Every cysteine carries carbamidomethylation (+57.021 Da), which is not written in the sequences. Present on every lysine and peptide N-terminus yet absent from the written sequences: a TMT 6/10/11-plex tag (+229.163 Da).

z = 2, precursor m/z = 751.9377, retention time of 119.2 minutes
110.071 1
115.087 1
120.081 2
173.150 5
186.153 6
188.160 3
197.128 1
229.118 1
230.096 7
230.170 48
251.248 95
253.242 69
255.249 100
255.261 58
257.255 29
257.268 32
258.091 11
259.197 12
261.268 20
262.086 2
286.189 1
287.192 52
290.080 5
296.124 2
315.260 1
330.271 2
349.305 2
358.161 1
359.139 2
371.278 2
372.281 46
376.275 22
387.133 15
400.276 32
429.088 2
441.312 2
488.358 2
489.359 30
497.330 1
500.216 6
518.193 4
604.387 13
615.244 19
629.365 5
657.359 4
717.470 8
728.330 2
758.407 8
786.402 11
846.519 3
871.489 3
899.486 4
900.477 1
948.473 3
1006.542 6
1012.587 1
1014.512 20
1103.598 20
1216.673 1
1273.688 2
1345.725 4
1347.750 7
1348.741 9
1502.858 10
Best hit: GLPCELDIK
ID confidence: very strong
Other possibilities: none found
Modified residues: only the fixed ones
Precursor error: +1.9 ppm
Explained intensity: 45%
Cleavages seen: 8 of 8
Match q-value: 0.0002
Measured neutral mass: 1501.861 Da
Peak identities: 376.28 -> y1 | 489.36 -> y2 | 604.39 -> y3 | 717.47 -> y4 | 846.52 -> y5 | 1006.54 -> y6 | 1103.60 -> y7 | 1216.67 -> y8 | 287.19 -> b1 | 400.28 -> b2 | 497.33 -> b3 | 657.36 -> b4 | 786.40 -> b5 | 899.49 -> b6 | 1014.51 -> b7 | 259.20 -> a1 | 372.28 -> a2 | 629.37 -> a4 | 758.41 -> a5 | 871.49 -> a6 | 1502.86 -> parent | 358.16 -> int ELD | 387.13 -> int PCE | 500.22 -> int LPCE | 518.19 -> int CELD | 615.24 -> int PCELD | 728.33 -> int PCELDI | 230.17 -> cleaved tag

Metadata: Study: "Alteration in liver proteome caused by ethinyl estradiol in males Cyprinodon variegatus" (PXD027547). Species sampled: Cyprinodon variegatus. Sample conditions: run type: fraction series; material: liver; sex: male; TMT mix: 5 ethinyl estradiol 100 ng/L pools and 5 solvent control (DMSO) pools; time: 7 days exposure. Digestion: trypsin. The peptides were measured on LTQ Orbitrap Elite.